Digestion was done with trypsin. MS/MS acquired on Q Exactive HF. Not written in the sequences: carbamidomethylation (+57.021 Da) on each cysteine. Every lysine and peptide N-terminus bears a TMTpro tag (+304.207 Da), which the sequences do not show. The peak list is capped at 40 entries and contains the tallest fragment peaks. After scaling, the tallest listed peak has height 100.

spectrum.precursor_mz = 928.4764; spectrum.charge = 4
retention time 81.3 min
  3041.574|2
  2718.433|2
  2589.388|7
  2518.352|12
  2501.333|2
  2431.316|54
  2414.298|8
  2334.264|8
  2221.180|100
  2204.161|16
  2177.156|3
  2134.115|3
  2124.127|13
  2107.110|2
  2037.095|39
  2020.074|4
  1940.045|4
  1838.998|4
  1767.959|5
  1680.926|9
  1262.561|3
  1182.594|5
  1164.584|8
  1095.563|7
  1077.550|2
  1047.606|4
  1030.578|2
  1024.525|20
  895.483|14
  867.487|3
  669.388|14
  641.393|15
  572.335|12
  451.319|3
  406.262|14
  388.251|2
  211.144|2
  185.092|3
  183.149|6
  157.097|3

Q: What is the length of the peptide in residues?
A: It has 33 residues.

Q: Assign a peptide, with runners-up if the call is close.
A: TPS(+79.97)PPEEASPLPSPTASPNHTLAPASPAPVRPR
Estimated confidence: 90%
Other contenders: T(+79.97)PSPPEEASPLPSPTASPNHTLAPASPAPVRPR - 5%

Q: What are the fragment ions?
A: 157.10 = int SP-CO | 183.15 = int PL-CO | 185.09 = int SP | 211.14 = int PL | 406.26 = b1 | 572.34 = b3-H3PO4 | 669.39 = b4-H3PO4 | 895.48 = b6-H3PO4 | 1024.53 = b7-H3PO4 | 1030.58 = y10-NH3 | 1047.61 = y10 | 1095.56 = b8-H3PO4 | 1182.59 = b9-H3PO4 | 1262.56 = b9-H2O | 1680.93 = y16 | 1767.96 = y17 | 1839.00 = y18 | 1940.05 = y19 | 2020.07 = y20-NH3 | 2037.10 = y20 | 2107.11 = y21-NH3 | 2124.13 = y21 | 2204.16 = y22-NH3 | 2221.18 = y22 | 2334.26 = y23 | 2414.30 = y24-NH3 | 2431.32 = y24 | 2501.33 = y25-NH3 | 2518.35 = y25 | 2589.39 = y26 | 2718.43 = y27 | 3041.57 = y30

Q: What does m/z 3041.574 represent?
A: Identity of m/z 3041.574: y30 - the last 30 residues (PPEEASPLPSPTASPNHTLAPASPAPVRPR), charge 1+.